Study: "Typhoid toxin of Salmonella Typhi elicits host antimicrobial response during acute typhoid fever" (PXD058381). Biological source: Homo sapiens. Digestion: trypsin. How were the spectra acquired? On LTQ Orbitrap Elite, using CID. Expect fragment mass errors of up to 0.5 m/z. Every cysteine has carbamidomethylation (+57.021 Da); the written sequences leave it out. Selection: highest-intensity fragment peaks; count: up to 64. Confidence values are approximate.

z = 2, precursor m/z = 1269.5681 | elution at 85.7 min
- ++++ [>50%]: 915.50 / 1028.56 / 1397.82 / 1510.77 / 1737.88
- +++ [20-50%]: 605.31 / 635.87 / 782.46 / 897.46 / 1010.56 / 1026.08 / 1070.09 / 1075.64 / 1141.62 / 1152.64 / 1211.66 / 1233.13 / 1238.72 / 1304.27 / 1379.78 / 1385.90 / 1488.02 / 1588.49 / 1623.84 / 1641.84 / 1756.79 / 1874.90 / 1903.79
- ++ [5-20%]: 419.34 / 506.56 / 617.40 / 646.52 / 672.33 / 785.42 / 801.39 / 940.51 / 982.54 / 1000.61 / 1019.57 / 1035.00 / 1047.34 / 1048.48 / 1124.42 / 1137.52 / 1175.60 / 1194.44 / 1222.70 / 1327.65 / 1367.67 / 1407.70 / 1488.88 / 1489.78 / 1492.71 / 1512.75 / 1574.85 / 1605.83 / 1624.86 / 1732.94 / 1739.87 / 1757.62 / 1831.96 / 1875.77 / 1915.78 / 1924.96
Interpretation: (fo)-EIETYHNLLEGGQEDFESSGAGK
Reliability: 90%
Close rivals: n/a
Modified residues: formylation on the N-terminus
Precursor error: +0.9 ppm
Share of listed intensity explained: 61%
Backbone bonds with an ion: 13 of 22
Source protein: Keratin, type I cytoskeletal 9 (KRT9, P35527)
Location: 450-472
Protein's organism: Homo sapiens
Order not fixed by the main ion series: E1-E3, E10-G11, G12-Q13, E17-S18, S19-K23
Matched peaks: 419.34 -> y5, 617.40 -> y7-H2O, 782.46 -> y8, 801.39 -> b6, 897.46 -> y9, 915.50 -> b7, 1000.61 -> a8, 1010.56 -> b8-H2O, 1019.57 -> y19^2, 1028.56 -> b8, 1070.09 -> y20^2, 1137.52 -> y11-NH3, 1141.62 -> b9, 1211.66 -> y12, 1327.65 -> b11, 1367.67 -> b12-NH3, 1397.82 -> y14, 1492.71 -> y15-H2O, 1510.77 -> y15, 1512.75 -> b13, 1605.83 -> y16-H2O, 1623.84 -> y16, 1624.86 -> y16 isotope, 1641.84 -> b14, 1737.88 -> y17, 1739.87 -> b15-NH3, 1756.79 -> b15, 1757.62 -> b15 isotope, 1874.90 -> y18, 1875.77 -> y18 isotope, 1903.79 -> b16